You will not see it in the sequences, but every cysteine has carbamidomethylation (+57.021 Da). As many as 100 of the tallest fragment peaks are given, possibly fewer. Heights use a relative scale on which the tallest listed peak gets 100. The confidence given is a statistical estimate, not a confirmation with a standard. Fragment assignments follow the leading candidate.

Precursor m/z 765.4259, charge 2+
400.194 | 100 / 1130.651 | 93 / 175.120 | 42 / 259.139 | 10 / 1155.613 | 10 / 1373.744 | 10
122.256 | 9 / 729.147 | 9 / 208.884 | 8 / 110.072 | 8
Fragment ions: y1 +R 175.120 | y11 1130.651 | y14 +GAD 1373.744 | b4 400.194 | b12 1155.613 | y2-NH3 259.139
ID: RGADAQSTVIGVVTR (confidence 0.90)
Molecular formula: C63H112N22O22; Theoretical neutral mass: 1528.8322 Da; Observed mass: 1528.837 Da; Residues whose order the peaks leave open: G2-D4, A5-V12, V13-T14

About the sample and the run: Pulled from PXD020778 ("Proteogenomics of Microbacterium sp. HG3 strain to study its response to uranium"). This sample is of Microbacterium sp. origin. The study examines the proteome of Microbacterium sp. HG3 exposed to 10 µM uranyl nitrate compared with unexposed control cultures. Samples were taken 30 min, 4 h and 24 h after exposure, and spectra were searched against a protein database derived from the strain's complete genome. Sample details: strain: HG3. Protease used: trypsin. Instrument | Q Exactive HF.